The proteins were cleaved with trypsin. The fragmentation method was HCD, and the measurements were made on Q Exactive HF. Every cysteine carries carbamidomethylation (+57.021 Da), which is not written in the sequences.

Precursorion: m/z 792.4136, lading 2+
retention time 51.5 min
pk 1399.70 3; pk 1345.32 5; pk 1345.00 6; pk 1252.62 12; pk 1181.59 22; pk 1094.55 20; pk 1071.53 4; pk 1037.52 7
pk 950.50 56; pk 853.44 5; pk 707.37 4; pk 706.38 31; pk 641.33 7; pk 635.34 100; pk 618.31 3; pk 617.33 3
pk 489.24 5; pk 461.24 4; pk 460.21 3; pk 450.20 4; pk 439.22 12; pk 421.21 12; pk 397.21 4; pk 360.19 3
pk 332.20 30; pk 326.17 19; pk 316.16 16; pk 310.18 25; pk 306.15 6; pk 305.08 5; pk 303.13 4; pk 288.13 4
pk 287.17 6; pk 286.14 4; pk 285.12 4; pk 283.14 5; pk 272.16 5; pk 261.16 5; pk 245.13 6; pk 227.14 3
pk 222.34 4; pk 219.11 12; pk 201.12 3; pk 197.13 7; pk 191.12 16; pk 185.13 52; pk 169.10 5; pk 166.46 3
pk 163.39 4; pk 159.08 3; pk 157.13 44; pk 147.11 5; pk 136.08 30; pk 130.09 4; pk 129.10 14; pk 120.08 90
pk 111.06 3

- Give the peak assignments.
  [(147.11, "y1"), (310.18, "y2"), (439.22, "y3"), (635.34, "y5"), (706.38, "y6"), (853.44, "y7"), (950.50, "y8"), (1037.52, "y9"), (1094.55, "y10"), (1181.59, "y11"), (1252.62, "y12"), (1399.70, "y13"), (185.13, "b2"), (332.20, "b3"), (129.10, "y1-H2O"), (130.09, "y1-NH3"), (421.21, "y3-H2O"), (617.33, "y5-H2O"), (618.31, "y5-NH3"), (157.13, "a2"), (159.08, "internal AS"), (169.10, "internal AP"), (191.12, "internal FA-CO"), (197.13, "internal PV"), (219.11, "internal FA"), (245.13, "internal PF"), (261.16, "internal IF"), (288.13, "internal FAS-H2O"), (303.13, "internal ASGS"), (306.15, "internal FAS"), (316.16, "internal PFA"), (326.17, "internal PVE"), (397.21, "internal APVE"), (489.24, "internal PVEY"), (641.33, "internal PFAPVE"), (120.08, "imm. F"), (136.08, "imm. Y")]

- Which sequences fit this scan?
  {"AIFASGSPFAPVEYK": "secure, 99%"}

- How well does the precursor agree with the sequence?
  Using the theoretical m/z of 792.4088, one obtains an error of +6.0 ppm.

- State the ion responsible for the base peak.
  Peak at m/z 635.34, assigned y5: the last 5 residues (PVEYK), charge 1+.

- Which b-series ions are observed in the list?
  b2 and b3.

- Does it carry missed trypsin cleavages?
  None were missed.